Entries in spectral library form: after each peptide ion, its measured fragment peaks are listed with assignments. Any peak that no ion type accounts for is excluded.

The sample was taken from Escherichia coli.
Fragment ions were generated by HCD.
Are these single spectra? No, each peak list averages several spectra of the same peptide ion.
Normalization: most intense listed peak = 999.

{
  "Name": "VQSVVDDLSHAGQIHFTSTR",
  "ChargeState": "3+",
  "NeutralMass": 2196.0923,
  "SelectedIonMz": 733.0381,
  "mz_array": [175.119,211.108,228.134,297.156,315.166,611.314,627.819,671.336,842.905,892.446,892.951,985.494,985.983,1046.539,1117.575,1254.635],
  "intensity_array": [999,334,697,194,401,384,358,355,195,375,463,547,632,573,648,349],
  "ann": ["y_1+","b_2-NH3+","b_2+","b_3-H2O+","b_3+","y_5+","y_11++","y_12++","y_15++","y_16++","y_16++ 13C","y_18++","y_18++ 13C","y_9+","y_10+","y_11+"]
}
P(correct): 99%

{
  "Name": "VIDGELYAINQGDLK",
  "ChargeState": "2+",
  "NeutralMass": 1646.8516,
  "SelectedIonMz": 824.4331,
  "mz_array": [129.102,130.086,136.076,147.113,185.165,187.072,213.160,228.135,243.109,243.135,249.160,260.197,277.155,300.155,302.098,328.187,329.185,375.225,385.209,432.246,486.255,496.241,514.251,543.278,560.306,627.338,657.320,674.347,787.431,841.444,858.470,1021.531,1134.616,1263.658,1320.680,1418.690,1435.708],
  "intensity_array": [264,62,211,127,999,61,336,42,50,58,105,137,76,97,392,140,55,42,69,158,84,54,245,85,128,56,109,557,384,39,695,859,416,76,188,64,512],
  "ann": ["y_1-H2O+","y_1-NH3+","Y immonium","y_1+","a_2+","int(GE)","b_2+","int(IN)","int(NQ)","int(EL)","int(LY-CO)","y_2+","int(LY)","int(GEL)","int(DGE)","b_3+","b_3+ 13C","y_3+","b_4+","y_4+","a_5+","b_5-H2O+","b_5+","y_5-NH3+","y_5+","b_6+","y_6-NH3+","y_6+","y_7+","y_8-NH3+","y_8+","y_9+","y_10+","y_11+","y_12+","y_13-NH3+","y_13+"]
}
P(correct): 99%

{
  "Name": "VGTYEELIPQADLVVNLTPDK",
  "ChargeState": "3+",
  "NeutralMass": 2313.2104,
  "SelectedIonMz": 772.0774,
  "mz_array": [183.150,185.092,185.165,186.124,187.072,197.129,198.124,199.181,201.124,211.145,213.087,213.160,214.119,215.139,226.119,227.176,228.134,229.119,240.135,243.134,244.129,262.140,293.114,297.156,300.156,324.229,329.183,341.182,359.193,372.177,412.183,422.156,460.241,624.336,661.287,679.300,687.368,696.875,705.389,774.368,786.437,792.378,877.468,885.506,887.451,905.463,998.588,1113.618,1184.651,1409.764],
  "intensity_array": [675,52,806,89,60,121,102,88,90,912,118,322,86,74,533,55,84,62,56,56,999,93,59,164,58,356,51,74,705,65,483,63,265,107,108,97,213,57,172,172,364,248,71,218,166,281,92,139,206,96],
  "ann": ["int(IP-CO)","int(PD-CO)","int(LV-CO)","int(VN-CO)","int(AD)","int(LT-H2O)","int(PQ-CO)","int(LI-CO)","int(DL-CO)","int(IP)","int(PD)","int(LV)","int(VN)","int(LT)","int(PQ)","int(LI)","int(NL)","int(DL)","b_3-H2O+","int(EL)","y_2-H2O+","y_2+","int(YE)","int(PQA)","int(ADL)","int(LIP)","int(NLT)","y_3-H2O+","y_3+","int(EEL)","int(PQAD)","int(YEE)","y_4+","int(PQADLV)","b_6-H2O+","b_6+","y_6+","y_13-NH3++","y_13++","b_7-H2O+","y_7+","b_7+","a_8+","y_8+","b_8-H2O+","b_8+","y_9+","y_10+","y_11+","y_13+"]
}
P(correct): 99%